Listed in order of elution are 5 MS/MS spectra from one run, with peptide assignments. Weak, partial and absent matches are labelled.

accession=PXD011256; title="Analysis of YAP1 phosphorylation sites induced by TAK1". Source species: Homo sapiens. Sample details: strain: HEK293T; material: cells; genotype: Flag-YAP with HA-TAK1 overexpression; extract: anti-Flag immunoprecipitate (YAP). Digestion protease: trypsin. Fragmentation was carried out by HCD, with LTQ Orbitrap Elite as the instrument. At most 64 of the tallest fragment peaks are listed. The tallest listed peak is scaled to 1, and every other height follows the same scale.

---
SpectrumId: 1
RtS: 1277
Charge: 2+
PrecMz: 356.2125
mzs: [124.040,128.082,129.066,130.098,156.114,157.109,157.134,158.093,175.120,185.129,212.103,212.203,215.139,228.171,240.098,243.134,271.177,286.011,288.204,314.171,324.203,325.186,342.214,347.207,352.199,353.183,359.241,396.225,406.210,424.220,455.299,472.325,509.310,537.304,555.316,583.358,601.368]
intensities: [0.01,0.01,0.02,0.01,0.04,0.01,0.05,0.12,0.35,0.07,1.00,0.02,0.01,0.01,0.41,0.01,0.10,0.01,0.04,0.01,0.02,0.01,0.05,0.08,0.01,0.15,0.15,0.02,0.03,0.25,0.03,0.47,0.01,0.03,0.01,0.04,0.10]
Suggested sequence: no reliable match
Neutral mass: 710.410 Da

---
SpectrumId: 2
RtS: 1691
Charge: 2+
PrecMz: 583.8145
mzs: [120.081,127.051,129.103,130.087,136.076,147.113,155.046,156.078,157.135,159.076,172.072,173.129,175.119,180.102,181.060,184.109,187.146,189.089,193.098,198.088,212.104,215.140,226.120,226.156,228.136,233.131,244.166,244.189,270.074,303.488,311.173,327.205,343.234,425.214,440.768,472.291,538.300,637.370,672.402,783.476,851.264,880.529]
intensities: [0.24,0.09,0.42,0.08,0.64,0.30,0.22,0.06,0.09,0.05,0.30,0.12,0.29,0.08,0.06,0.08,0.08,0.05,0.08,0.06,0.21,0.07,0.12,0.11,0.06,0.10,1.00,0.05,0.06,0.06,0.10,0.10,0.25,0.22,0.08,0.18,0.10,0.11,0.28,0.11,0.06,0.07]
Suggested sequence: GNDPNVNIVPK
Match probability: 95%
Runners-up: n/a
Modified residues: none | Explained intensity: 53% | From protein: Protein PRRC2C (PRRC2C, Q9Y520) | Taxon: Homo sapiens | Neutral mass: 1165.614 Da
Identified fragments: y1-H2O at 129.103, y1-NH3 at 130.087, y1 at 147.113, b2-NH3 at 155.046, b2 at 172.072, y2-H2O at 226.156, y2 at 244.166, b3-NH3 at 270.074, internal PNV at 311.173, internal VNI at 327.205, y3 at 343.234, internal PNVN at 425.214, y8(2+) at 440.768, internal PNVNI at 538.300, internal PNVNIV at 637.370, y7 at 783.476, y8 at 880.529

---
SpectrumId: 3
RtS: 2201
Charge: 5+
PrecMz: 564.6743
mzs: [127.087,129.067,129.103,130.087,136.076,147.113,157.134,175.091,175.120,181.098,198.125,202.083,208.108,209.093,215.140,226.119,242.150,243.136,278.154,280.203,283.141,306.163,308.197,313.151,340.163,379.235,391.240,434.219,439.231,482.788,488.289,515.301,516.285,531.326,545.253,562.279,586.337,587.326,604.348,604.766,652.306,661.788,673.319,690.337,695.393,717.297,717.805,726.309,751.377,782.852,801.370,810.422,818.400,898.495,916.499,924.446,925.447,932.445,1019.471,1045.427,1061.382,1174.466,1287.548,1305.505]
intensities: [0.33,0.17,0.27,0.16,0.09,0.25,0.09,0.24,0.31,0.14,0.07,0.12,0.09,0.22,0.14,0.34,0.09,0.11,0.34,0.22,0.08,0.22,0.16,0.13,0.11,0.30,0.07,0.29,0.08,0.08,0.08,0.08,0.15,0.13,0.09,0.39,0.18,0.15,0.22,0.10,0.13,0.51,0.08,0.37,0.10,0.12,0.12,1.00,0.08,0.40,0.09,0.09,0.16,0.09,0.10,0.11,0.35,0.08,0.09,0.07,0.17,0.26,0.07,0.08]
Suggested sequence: QPPPLAPQSPQGGVMGGSNSNQQQQMR
Match probability: 90%
Runners-up: n/a
Modified residues: none | Explained intensity: 44% | From protein: Transcriptional coactivator YAP1 (YAP1, P46937) | Taxon: Homo sapiens | Neutral mass: 2818.335 Da
Identified fragments: y1 at 175.120, a2 at 198.125, internal GGS at 202.083, b2-H2O at 208.108, b2-NH3 at 209.093, b2 at 226.119, internal PQG at 283.141, y2 at 306.163, internal PPL at 308.197, internal PQS at 313.151, internal PQGG at 340.163, internal PPLA at 379.235, y3 at 434.219, internal PQGGV at 439.231, b5-H2O at 515.301, b5-NH3 at 516.285, y4-NH3 at 545.253, y4 at 562.279, b6-H2O at 586.337, b6-NH3 at 587.326, b6 at 604.348, y5-NH3 at 673.319, y5 at 690.337, y14(2+) at 782.852, y6-NH3 at 801.370, y6 at 818.400, b9 at 916.499, y7 at 932.445, y8 at 1019.471

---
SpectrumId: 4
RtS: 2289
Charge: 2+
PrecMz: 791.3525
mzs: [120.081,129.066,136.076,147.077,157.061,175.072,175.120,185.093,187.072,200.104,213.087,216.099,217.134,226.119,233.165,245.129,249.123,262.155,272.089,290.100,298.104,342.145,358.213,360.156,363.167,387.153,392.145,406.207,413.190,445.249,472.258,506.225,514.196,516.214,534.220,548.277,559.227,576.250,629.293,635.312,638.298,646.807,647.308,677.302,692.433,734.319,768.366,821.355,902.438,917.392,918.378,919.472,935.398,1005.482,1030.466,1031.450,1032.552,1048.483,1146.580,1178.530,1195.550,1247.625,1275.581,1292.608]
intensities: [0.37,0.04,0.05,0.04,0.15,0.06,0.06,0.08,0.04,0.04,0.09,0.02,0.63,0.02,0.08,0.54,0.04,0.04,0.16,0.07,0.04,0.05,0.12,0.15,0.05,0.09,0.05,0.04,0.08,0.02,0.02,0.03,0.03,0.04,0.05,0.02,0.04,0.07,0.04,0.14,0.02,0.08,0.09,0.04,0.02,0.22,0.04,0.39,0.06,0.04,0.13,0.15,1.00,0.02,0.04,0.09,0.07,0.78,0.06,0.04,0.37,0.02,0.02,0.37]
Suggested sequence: not identified
Neutral mass: 1580.690 Da

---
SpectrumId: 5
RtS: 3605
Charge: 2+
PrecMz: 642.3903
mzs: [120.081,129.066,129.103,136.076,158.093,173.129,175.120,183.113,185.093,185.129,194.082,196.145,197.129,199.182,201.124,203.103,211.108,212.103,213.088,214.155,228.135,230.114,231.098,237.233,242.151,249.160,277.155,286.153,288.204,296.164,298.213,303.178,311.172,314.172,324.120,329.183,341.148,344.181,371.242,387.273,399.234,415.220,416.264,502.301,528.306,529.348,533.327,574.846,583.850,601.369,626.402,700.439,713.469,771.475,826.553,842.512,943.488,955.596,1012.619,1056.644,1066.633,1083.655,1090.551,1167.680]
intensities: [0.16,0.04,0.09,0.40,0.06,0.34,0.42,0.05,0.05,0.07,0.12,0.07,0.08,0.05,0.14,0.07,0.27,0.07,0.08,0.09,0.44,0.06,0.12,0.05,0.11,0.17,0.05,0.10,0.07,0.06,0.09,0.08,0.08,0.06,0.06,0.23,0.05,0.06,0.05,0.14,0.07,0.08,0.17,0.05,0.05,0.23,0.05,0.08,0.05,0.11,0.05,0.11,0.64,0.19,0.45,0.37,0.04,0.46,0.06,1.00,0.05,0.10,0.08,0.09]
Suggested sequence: TVQIAAVVDVIR
Match probability: 99%
Runners-up: n/a
Modified residues: none | Explained intensity: 34% | From protein: Prolactin-inducible protein (PIP, P12273) | Taxon: Homo sapiens | Neutral mass: 1282.766 Da
Identified fragments: y1-NH3 at 158.093, a2 at 173.129, y1 at 175.120, b2-H2O at 183.113, b2 at 201.124, internal AAV at 242.151, y2 at 288.204, b3-H2O at 311.172, internal VVD at 314.172, b3 at 329.183, y3 at 387.273, y4 at 502.301, y10-H2O(2+) at 533.327, y5 at 601.369, y6 at 700.439, y7 at 771.475, y8 at 842.512, y9 at 955.596, y10-NH3 at 1066.633, y10 at 1083.655
Likely co-fragmented peptide: VQTEIALLLQR/2 at m/z 642.39, with b2 at 228.135, y2 at 303.178, y3 at 416.264, y4 at 529.348, y6 at 713.469, y7 at 826.553, y9 at 1056.644